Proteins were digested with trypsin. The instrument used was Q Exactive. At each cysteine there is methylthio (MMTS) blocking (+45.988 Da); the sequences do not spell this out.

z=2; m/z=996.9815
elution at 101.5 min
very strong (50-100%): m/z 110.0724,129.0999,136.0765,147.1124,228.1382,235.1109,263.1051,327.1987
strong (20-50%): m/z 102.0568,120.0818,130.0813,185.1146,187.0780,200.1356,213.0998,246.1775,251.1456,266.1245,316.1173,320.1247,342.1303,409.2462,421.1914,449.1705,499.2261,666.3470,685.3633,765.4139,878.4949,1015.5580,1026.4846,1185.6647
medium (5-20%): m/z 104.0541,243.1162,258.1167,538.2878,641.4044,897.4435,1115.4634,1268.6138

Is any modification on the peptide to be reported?
No modifications to list.

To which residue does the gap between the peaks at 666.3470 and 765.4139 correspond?
The residue matching the gap of 99.0669 is valine (V), residue mass 99.0684.

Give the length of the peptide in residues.
17 amino acid residues.

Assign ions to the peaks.
m/z 110.0724: Imm-H
m/z 120.0818: Imm-F
m/z 136.0765: Imm-Y
m/z 147.1124: y1
m/z 235.1109: a2
m/z 246.1775: y2
m/z 263.1051: b2
m/z 320.1247: b3
m/z 409.2462: y3
m/z 449.1705: b4
m/z 538.2878: y4
m/z 666.3470: y5
m/z 765.4139: y6
m/z 878.4949: y7
m/z 1015.5580: y8
m/z 1115.4634: b10
m/z 1185.6647: y10

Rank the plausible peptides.
DFGEETEGLHIVQEYVK
Confidence: 0.99

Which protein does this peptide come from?
40S ribosomal protein S12 (KY290_010407, A0ABQ7VYB3), residues 123 to 139.